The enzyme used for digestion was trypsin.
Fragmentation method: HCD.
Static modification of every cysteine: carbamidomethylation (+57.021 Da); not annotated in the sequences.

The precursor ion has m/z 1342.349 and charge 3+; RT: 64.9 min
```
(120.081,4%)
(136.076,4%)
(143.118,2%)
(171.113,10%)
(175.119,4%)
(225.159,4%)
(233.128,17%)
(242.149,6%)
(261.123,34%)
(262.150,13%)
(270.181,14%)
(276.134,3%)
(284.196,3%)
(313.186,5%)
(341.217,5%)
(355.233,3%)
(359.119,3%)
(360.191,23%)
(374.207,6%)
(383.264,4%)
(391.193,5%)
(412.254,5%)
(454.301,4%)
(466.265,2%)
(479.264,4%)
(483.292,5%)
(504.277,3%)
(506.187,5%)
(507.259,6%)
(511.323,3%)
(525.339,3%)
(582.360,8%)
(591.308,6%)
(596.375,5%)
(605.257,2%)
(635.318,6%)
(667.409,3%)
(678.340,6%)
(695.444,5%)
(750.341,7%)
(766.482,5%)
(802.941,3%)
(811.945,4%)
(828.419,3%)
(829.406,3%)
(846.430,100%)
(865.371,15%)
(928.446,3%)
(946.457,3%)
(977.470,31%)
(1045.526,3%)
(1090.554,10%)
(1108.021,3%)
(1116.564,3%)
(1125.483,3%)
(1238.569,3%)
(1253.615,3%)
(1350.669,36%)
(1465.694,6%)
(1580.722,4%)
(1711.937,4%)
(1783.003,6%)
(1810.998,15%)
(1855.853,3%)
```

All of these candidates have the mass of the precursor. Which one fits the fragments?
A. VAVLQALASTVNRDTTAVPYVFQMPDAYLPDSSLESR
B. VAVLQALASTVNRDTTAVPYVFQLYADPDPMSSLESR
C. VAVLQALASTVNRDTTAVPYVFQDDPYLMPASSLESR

Option C.

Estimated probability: 0.99
Matched peaks: 120.081 (immonium F), 136.076 (immonium Y), 143.118 (a2+), 171.113 (b2+), 175.119 (y1+), 233.128 (PY-CO internal), 242.149 (LQ internal), 261.123 (PY internal), 262.150 (y2+), 270.181 (b3+), 276.134 (FQ internal), 284.196 (AVL internal), 313.186 (LQA internal), 341.217 (VLQ internal), 359.119 (QDD internal), 360.191 (VPY internal), 374.207 (PYL internal), 383.264 (b4+), 391.193 (y3+), 412.254 (AVLQ internal), 504.277 (y4+), 506.187 (FQDD internal), 507.259 (PYVF internal), 511.323 (b5+), 582.360 (b6+), 591.308 (y5+), 635.318 (PYVFQ internal), 678.340 (y6+), 695.444 (b7+), 750.341 (PYVFQD internal), 766.482 (b8+), 811.945 (b16-H2O++), 828.419 (y8-H2O+), 829.406 (y8-NH3+), 846.430 (y8+), 977.470 (y9+), 1090.554 (y10+), 1108.021 (y19++), 1253.615 (y11+), 1350.669 (y12+), 1465.694 (y13+), 1580.722 (y14+), 1711.937 (b17+), 1783.003 (a18+), 1810.998 (b18+), 1855.853 (y16+)